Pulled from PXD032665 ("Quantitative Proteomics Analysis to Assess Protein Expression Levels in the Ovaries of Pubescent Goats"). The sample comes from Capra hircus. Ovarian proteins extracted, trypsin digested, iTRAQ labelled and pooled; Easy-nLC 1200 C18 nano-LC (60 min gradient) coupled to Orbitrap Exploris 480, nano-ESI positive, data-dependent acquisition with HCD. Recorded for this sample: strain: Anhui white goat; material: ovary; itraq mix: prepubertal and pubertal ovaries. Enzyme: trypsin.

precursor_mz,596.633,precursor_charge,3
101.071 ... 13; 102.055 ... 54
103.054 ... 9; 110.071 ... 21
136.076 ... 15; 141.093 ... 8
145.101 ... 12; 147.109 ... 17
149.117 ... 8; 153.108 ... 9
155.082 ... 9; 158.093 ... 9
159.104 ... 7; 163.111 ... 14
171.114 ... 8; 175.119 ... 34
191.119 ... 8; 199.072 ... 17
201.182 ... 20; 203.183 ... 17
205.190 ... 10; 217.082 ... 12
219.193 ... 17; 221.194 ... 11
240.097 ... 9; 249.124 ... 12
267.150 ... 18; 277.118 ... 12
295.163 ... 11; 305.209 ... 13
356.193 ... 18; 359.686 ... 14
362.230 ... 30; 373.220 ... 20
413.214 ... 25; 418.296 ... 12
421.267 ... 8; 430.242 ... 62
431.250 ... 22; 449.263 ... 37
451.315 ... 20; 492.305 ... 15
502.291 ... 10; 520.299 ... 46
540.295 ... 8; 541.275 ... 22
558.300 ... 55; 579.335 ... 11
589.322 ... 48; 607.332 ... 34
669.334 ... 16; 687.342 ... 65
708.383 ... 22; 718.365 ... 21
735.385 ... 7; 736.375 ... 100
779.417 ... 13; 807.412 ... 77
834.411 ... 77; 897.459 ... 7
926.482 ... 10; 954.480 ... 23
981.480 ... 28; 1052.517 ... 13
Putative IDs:
* (itraq8)-GSASEAFFEQGPTR	high
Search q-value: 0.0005
Neutral mass: 1786.877 Da
Cleavage: one end was not made by the enzyme
Fragment annotation: y1 175.119, y3 373.220, y4 430.242, y5 558.300, y6 687.342, y7 834.411, y8 981.480, y9 1052.517, b1 362.230, b2 449.263, b3 520.299, b4 607.332, b5 736.375, b6 807.412, b7 954.480, y1-NH3 158.093, y3-NH3 356.193, y4-NH3 413.214, y5-H2O 540.295, y5-NH3 541.275, y6-H2O 669.334, b2-H2O 431.250, b3-H2O 502.291, b4-H2O 589.322, b5-H2O 718.365, a2 421.267, a3 492.305, a5 708.383, a6 779.417, int. GP 155.082, int. SE-H2O 199.072, int. SE 217.082, int. FE-CO 249.124, int. FE 277.118, Imm-Q 101.071, Imm-E 102.055